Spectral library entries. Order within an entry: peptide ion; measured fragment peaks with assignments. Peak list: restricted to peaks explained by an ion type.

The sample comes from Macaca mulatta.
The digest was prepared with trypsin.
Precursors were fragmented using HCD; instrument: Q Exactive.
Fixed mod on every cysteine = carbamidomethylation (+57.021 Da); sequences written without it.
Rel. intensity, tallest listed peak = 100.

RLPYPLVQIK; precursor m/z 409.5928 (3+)
127.087, 24 [b2-NH3++]
129.102, 28 [y1-H2O+]
136.076, 58 [immonium Y]
147.112, 11 [y1+]
175.119, 37 [b3-H2O++]
184.127, 16 [b3++]
228.134, 12 [internal VQ]
244.166, 10 [y4++]
270.192, 100 [b2+]
341.220, 13 [internal LVQ]
349.234, 35 [y6++]
388.256, 12 [y3+]
487.324, 37 [y4+]
502.314, 51 [a4+]
530.308, 83 [b4+]
600.406, 11 [y5+]
Probability correct: 99%

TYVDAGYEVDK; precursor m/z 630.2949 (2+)
129.102, 11 [y1-H2O+]
136.076, 24 [immonium Y]
147.113, 15 [y1+]
237.123, 100 [a2+]
262.141, 6 [y2+]
265.119, 33 [b2+]
361.212, 6 [y3+]
710.331, 12 [y6+]
781.369, 13 [y7+]
896.397, 18 [y8+]
995.464, 23 [y9+]
Probability correct: 99%